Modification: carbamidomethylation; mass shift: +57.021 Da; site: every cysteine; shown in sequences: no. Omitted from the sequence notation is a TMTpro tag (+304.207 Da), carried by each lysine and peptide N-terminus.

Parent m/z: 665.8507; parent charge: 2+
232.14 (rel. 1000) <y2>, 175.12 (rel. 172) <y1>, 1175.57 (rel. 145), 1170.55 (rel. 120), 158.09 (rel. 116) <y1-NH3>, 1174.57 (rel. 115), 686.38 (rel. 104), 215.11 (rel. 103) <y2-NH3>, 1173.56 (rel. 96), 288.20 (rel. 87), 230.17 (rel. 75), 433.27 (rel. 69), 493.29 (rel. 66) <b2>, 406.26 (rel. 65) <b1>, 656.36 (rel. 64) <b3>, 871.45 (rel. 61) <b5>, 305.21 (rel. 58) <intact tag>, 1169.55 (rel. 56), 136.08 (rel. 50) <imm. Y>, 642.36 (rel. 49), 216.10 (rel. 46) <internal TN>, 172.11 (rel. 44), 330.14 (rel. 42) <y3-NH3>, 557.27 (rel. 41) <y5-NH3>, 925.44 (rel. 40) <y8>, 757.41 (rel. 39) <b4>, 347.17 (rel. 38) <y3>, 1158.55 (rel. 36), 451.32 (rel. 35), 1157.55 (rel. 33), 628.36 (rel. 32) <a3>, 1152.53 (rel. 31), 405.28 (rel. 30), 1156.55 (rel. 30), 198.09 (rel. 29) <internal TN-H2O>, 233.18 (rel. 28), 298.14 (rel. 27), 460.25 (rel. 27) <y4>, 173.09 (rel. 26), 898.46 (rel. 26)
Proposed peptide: TSYTNLDGR (almost certain, 99%)
Modified residues: only the fixed ones
Elemental formula: C50[13C]7H92N14[15N]2O20
Calculated mass: 1329.6849 Da
Precursor mass error: +1.4 ppm
Bonds covered: 8 of 8
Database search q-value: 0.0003
Precursor neutral mass: 1329.687 Da

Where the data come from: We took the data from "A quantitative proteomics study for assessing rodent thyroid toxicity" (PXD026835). The sample material stems from Rattus norvegicus. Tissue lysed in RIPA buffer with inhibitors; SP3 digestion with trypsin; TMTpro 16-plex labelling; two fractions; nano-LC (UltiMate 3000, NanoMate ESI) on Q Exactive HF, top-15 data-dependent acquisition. Experimental condition: strain: Wistar (RjHan:WI), male; material: liver; fraction: 1. enzyme=trypsin. Fragmentation: HCD; instrument: Q Exactive HF.